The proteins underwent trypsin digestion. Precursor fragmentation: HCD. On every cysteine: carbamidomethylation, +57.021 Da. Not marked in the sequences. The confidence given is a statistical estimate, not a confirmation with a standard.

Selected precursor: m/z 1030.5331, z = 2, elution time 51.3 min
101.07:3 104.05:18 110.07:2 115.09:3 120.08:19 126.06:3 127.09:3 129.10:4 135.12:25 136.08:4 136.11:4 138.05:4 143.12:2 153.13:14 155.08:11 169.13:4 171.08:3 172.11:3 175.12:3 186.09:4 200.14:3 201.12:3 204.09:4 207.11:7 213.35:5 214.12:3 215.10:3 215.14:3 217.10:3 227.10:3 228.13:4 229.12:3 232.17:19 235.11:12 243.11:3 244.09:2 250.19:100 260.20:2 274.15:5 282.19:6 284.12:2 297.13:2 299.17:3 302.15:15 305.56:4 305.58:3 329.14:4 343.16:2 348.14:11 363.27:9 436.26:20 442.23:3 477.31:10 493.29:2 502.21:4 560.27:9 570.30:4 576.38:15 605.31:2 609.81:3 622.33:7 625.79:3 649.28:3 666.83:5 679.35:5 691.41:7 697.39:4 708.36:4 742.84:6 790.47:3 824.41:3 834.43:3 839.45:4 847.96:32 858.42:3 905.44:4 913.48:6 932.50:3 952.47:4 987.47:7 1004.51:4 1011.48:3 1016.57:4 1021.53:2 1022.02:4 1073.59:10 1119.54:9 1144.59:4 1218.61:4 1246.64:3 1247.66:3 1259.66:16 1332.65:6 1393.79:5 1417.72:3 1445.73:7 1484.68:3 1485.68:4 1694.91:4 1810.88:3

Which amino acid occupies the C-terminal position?
K, lysine.

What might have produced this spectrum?
1. FSMPGFK(+6.02)GEGPEVDVNLPK(+6.02) - high, 99%

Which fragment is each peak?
[(153.13, "y1"), (250.19, "y2"), (363.27, "y3"), (477.31, "y4"), (576.38, "y5"), (691.41, "y6"), (790.47, "y7"), (1016.57, "y9"), (1073.59, "y10"), (1259.66, "y12"), (697.39, "y13^2"), (1694.91, "y16"), (847.96, "y16^2"), (913.48, "y17^2"), (235.11, "b2"), (858.42, "b8"), (987.47, "b9"), (1484.68, "b14"), (742.84, "b14^2"), (1810.88, "b17"), (135.12, "y1-H2O"), (136.11, "y1-NH3"), (232.17, "y2-H2O"), (839.45, "y16-NH3^2"), (217.10, "b2-H2O"), (348.14, "b3-H2O"), (502.21, "b5-H2O"), (649.28, "b6-H2O"), (207.11, "a2"), (1021.53, "prec-H2O^2"), (1022.02, "prec-NH3^2"), (127.09, "internal PG-CO"), (155.08, "internal PG"), (200.14, "internal NL-CO"), (201.12, "internal EV-CO"), (214.12, "internal VN"), (215.10, "internal VD"), (227.10, "internal PE"), (228.13, "internal NL"), (229.12, "internal EV"), (244.09, "internal GEG"), (282.19, "internal FK(+6.02)"), (284.12, "internal EGP"), (302.15, "internal PGF"), (329.14, "internal DVN"), (436.26, "internal PGFK(+6.02)"), (442.23, "internal DVNL"), (493.29, "internal PGFK(+6.02)G"), (622.33, "internal PGFK(+6.02)GE"), (104.05, "immonium M"), (120.08, "immonium F"), (1485.68, "b14 isotope")]